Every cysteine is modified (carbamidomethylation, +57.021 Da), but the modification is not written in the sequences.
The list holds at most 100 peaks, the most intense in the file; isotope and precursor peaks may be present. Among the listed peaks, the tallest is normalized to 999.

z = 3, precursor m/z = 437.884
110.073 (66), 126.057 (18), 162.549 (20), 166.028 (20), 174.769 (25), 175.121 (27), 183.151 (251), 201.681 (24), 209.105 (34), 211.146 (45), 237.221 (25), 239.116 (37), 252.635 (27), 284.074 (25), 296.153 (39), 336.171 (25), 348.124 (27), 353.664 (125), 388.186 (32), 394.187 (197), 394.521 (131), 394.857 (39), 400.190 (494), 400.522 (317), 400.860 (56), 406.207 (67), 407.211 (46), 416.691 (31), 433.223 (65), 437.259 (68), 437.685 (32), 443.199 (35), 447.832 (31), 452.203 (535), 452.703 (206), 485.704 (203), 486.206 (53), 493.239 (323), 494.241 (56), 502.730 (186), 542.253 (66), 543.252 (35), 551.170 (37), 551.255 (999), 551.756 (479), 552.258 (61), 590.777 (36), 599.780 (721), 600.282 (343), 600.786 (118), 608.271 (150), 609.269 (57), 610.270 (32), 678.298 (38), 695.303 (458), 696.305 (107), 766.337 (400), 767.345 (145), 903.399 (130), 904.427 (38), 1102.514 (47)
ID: LPPTHASDSGSSR
ID confidence: confident
Theoretical neutral mass: 1310.6215 Da
Matched intensity: 83%
Backbone bonds with an ion: 10 of 12
Protein's organism: Homo sapiens
Measured neutral mass: 1310.630 Da
Stretches of unproven order: G10-S12
Matched peaks: imm H (110.073) | y1 (175.121) | a2 (183.151) | int HA (209.105) | b2 (211.146) | int TH (239.116) | int PTH (336.171) | y12+++ (400.190) | y12+++ isotope (400.522) | y12+++ 2nd isotope (400.860) | y4 (406.207) | int PPTH (433.223) | y9-H2O++ (443.199) | y9++ (452.203) | y9++ isotope (452.703) | y5 (493.239) | int PTHAS (494.241) | y10++ (502.730) | y11-H2O++ (542.253) | y11++ (551.255) | y11++ isotope (551.756) | y11++ 2nd isotope (552.258) | y12-H2O++ (590.777) | y12++ (599.780) | y12++ isotope (600.282) | y12++ 2nd isotope (600.786) | y6 (608.271) | int PTHASD (609.269) | int PTHASD isotope (610.270) | y7 (695.303) | y7 isotope (696.305) | y8 (766.337) | y8 isotope (767.345) | y9 (903.399)

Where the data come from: This sample is of Homo sapiens origin. Fragmentation: HCD.